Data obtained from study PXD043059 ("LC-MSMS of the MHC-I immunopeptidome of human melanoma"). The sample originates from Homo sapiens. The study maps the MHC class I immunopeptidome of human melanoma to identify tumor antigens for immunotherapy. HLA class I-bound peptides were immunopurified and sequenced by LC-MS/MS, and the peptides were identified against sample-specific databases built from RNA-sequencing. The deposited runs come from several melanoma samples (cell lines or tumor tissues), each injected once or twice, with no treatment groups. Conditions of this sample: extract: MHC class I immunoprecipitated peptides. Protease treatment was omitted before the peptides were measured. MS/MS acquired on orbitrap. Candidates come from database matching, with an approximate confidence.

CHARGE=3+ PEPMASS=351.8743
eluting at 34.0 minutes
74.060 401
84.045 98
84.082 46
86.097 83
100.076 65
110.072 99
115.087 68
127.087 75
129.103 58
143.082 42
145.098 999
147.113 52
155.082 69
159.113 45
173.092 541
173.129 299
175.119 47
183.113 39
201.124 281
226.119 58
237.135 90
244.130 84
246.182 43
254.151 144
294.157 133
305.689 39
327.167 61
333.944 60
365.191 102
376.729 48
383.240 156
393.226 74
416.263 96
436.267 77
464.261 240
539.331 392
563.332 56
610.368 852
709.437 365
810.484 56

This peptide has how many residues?
11 residues long.

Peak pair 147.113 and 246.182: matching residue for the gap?
With a residue mass of 99.068, valine (V) matches the gap of 99.069.

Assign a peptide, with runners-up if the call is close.
TAATVAGVHVK - 99%

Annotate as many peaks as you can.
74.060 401 [y1^2+]
84.045 98 [none]
84.082 46 [imm(K-NH3)]
86.097 83 [none]
100.076 65 [none]
110.072 99 [imm(H)]
115.087 68 [int(AA-CO)]
127.087 75 [none]
129.103 58 [y1-H2O]
143.082 42 [int(AA)]
145.098 999 [a2]
147.113 52 [y1]
155.082 69 [b2-H2O]
159.113 45 [none]
173.092 541 [b2]
173.129 299 [int(TV-CO)]
175.119 47 [none]
183.113 39 [int(TV-H2O)]
201.124 281 [int(TV)]
226.119 58 [b3-H2O]
237.135 90 [int(VH)]
244.130 84 [b3]
246.182 43 [y2]
254.151 144 [none]
294.157 133 [int(GVH)]
305.689 39 [y6^2+]
327.167 61 [b4-H2O]
333.944 60 [none]
365.191 102 [int(AGVH)]
376.729 48 [none]
383.240 156 [y3]
393.226 74 [int(GVHV)]
416.263 96 [none]
436.267 77 [none]
464.261 240 [none]
539.331 392 [y5]
563.332 56 [none]
610.368 852 [y6]
709.437 365 [y7]
810.484 56 [y8]

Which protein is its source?
Protein PET117 homolog, mitochondrial (PET117, Q6UWS5), residues 16 to 26.